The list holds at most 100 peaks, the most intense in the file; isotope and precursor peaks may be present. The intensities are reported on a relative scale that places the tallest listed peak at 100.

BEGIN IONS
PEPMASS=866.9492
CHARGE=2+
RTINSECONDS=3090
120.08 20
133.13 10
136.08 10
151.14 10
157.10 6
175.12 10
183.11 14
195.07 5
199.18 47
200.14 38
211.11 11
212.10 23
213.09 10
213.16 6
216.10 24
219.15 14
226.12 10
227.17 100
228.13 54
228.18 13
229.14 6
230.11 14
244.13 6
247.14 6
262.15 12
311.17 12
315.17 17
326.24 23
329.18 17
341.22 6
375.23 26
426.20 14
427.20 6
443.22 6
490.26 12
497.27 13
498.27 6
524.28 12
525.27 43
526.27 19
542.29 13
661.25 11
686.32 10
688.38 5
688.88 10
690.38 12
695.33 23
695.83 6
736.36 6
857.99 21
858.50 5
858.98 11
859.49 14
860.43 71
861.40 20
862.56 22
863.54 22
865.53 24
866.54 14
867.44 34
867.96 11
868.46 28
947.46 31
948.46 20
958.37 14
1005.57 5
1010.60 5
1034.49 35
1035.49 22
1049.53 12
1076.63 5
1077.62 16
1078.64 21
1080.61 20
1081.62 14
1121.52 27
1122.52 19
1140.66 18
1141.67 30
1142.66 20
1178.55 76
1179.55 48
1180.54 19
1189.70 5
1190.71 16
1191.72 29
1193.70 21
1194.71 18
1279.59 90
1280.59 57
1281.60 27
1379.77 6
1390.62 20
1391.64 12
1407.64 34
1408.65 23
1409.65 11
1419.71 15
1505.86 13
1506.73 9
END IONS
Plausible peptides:
1) LLVQTGSSSPC(cam)LDLSR: 0.99
From protein: 4'-phosphopantetheine phosphatase (PANK4, Q9NVE7)
Residues whose order the peaks leave open: P10-L12
Identified fragments:
175.12: y1
262.15: y2
375.23: y3
490.26: y4
860.43: y7
947.46: y8
1034.49: y9
1121.52: y10
1178.55: y11
1279.59: y12
1407.64: y13
1506.73: y14
227.17: b2
326.24: b3
1390.62: y13-NH3
695.33: y13-H2O 2+
199.18: a2
200.14: internal-VQ-CO
212.10: internal-QT-H2O
213.16: internal-LV
228.13: internal-VQ
230.11: internal-QT
311.17: internal-VQT-H2O
329.18: internal-VQT
341.22: internal-LVQ
686.32: internal-PC(cam)LDLS
228.18: b2 13C
229.14: internal-VQ 13C
695.83: y13-H2O 2+ 13C
948.46: y8 13C
1035.49: y9 13C
1122.52: y10 13C
1179.55: y11 13C
1180.54: y11 13C2
1280.59: y12 13C
1281.60: y12 13C2
1408.65: y13 13C
1409.65: y13 13C2

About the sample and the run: Origin (species): Homo sapiens. Fragmentation used: HCD.